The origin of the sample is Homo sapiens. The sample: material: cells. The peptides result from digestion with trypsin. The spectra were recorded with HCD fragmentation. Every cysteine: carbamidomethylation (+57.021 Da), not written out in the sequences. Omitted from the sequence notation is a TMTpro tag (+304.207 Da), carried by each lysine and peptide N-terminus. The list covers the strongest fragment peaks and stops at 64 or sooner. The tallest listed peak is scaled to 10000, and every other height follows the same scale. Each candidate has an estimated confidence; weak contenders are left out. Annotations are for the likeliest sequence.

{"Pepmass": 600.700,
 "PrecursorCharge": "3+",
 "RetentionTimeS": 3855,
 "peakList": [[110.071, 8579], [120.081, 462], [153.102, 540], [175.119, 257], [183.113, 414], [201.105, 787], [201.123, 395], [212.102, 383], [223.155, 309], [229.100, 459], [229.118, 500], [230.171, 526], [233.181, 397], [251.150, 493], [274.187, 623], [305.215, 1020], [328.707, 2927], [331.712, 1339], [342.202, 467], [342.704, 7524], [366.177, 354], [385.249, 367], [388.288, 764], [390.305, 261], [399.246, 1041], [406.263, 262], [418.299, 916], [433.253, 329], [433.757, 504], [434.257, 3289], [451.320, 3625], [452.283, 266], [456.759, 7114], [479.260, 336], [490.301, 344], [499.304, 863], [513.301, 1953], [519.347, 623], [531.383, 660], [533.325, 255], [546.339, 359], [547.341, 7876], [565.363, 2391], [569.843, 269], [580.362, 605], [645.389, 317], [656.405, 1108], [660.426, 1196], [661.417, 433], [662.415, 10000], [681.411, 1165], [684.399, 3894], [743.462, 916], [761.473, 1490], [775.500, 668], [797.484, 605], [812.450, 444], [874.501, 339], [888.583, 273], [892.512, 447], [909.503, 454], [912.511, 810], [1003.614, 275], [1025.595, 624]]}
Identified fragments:
* 451.320 = y1 +K
* 565.363 = y2 +N
* 662.415 = y3 +P
* 331.712 = y3^2+
* 775.500 = y4 +I
* 888.583 = y5 +L
* 1003.614 = y6 +N(deam)
* 434.257 = b1 +E
* 547.341 = b2 +L
* 684.399 = b3 +H
* 342.704 = b3^2+
* 797.484 = b4 +I
* 399.246 = b4^2+
* 912.511 = b5 +N(deam)
* 456.759 = b5^2+
* 1025.595 = b6 +L
* 513.301 = b6^2+
* 569.843 = b7^2+ +I
* 645.389 = y3-17
* 406.263 = a1
* 519.347 = a2
* 656.405 = a3
* 201.123 = internal IN(deam)-28
* 212.102 = internal PN
* 223.155 = internal LH-28
* 229.118 = internal IN(deam)
* 251.150 = internal LH
* 342.202 = internal IN(deam)L
* 366.177 = internal HIN(deam)
* 479.260 = internal LHIN(deam)
* 110.071 = immonium H
* 305.215 = tag ion
Candidate peptides: {"ELHIN(deam)LIPNK": 0.99}
PTMs: deamidation on N5; Calculated monoisotopic mass: 1799.0802 Da; Explained intensity: 77%; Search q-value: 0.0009; Neutral mass: 1799.078 Da